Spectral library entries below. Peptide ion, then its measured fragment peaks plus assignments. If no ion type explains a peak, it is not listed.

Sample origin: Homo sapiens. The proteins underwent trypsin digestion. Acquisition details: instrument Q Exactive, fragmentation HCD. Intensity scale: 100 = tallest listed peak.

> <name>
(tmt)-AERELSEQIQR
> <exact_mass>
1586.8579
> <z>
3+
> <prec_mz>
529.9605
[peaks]
	158.093 19 (y1-NH3)
	175.119 100 (y1)
	230.170 73 (whole tag)
	286.151 13 (y2-NH3)
	293.680 11 (b3 2+)
	301.207 20 (b1)
	303.178 11 (y2)
	416.262 8 (y3)
	430.250 28 (b2)
	522.779 33 (b7 2+)
	527.297 15 (y4-NH3)
	544.321 31 (y4)
	569.324 13 (b3-NH3)
	586.809 57 (b8 2+)
	643.351 15 (b9 2+)
	655.354 5 (y5-H2O)
	673.364 15 (y5)
	698.367 34 (b4-NH3)
	760.394 39 (y6)
	811.453 7 (b5-NH3)
	1002.522 9 (y8)
$$$$
Probability: 99%

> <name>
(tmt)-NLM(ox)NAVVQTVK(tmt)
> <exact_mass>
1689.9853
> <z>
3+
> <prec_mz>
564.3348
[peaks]
	228.134 9 (VQ internal)
	230.170 66 (whole tag)
	343.723 13 (y4-H2O 2+)
	344.212 19 (b1)
	376.276 100 (y1)
	457.297 52 (b2)
	475.344 50 (y2)
	540.335 11 (b3-CH4SO)
	576.392 67 (y3)
	604.333 50 (b3)
	654.377 21 (b4-CH4SO)
	686.437 13 (y4-H2O)
	687.423 16 (y4-NH3)
	690.381 3 (a4)
	704.452 26 (y4)
	718.375 54 (b4)
	725.415 26 (b5-CH4SO)
	761.418 14 (a5)
	785.508 9 (y5-H2O)
	789.413 53 (b5)
	803.521 24 (y5)
	824.479 14 (b6-CH4SO)
	860.485 3 (a6)
	888.483 31 (b6)
	987.548 4 (b7)
$$$$
Probability: 99%

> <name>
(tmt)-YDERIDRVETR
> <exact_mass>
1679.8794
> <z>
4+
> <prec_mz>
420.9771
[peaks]
	136.076 29 (Y immonium)
	158.092 14 (y1-NH3)
	175.119 38 (y1)
	230.170 100 (whole tag)
	276.166 30 (y2)
	330.693 24 (y5 2+)
	348.867 5 (y8 3+)
	365.239 21 (a1)
	387.199 5 (y3-H2O)
	388.205 8 (y6 2+)
	391.882 49 (y9 3+)
	393.233 10 (b1)
	405.209 14 (y3)
	444.748 20 (y7 2+)
	504.277 8 (y4)
	508.261 63 (b2)
	511.264 5 (b6 2+)
	514.258 15 (DERI internal)
$$$$
Probability: 99%

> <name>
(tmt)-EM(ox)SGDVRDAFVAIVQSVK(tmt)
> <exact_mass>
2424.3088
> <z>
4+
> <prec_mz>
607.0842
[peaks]
	120.081 20 (F immonium)
	228.134 8 (VQ internal)
	230.170 25 (whole tag)
	331.218 7 (a1)
	336.715 13 (y4-H2O 2+)
	359.213 5 (b1)
	376.275 100 (y1)
	475.344 40 (y2)
	562.376 85 (y3)
	568.268 7 (b8 2+)
	603.784 7 (b9 2+)
	672.426 9 (y4-H2O)
	673.407 23 (y4-NH3)
	677.318 43 (b10 2+)
	690.434 34 (y4)
	701.330 33 (b5-CH4SO)
	726.853 55 (b11 2+)
	762.371 86 (b12 2+)
	765.328 26 (b5)
	789.505 8 (y5)
	818.914 21 (b13 2+)
	819.414 24 (b13 2+ 13C)
$$$$
Probability: 99%

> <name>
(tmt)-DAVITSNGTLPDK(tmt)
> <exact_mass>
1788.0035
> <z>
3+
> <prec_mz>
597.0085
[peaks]
	172.071 2 (NG internal)
	202.082 2 (SN internal)
	230.170 31 (whole tag)
	294.681 28 (y3 2+)
	345.197 11 (b1)
	376.275 66 (y1)
	388.240 6 (a2)
	416.234 23 (b2)
	487.308 10 (a3)
	491.302 27 (y2)
	515.303 78 (b3)
	570.348 2 (y3-H2O)
	588.355 100 (y3)
	600.393 2 (a4)
	628.386 56 (b4)
	629.346 3 (y10-NH3 2+)
	701.441 9 (y4)
	711.425 9 (b5-H2O)
	729.434 24 (b5)
	798.456 9 (b6-H2O)
	816.467 10 (b6)
	912.495 5 (b7-H2O)
	930.511 2 (b7)
	987.527 5 (b8)
	1070.569 13 (b9-H2O)
	1088.574 2 (b9)
$$$$
Probability: 99%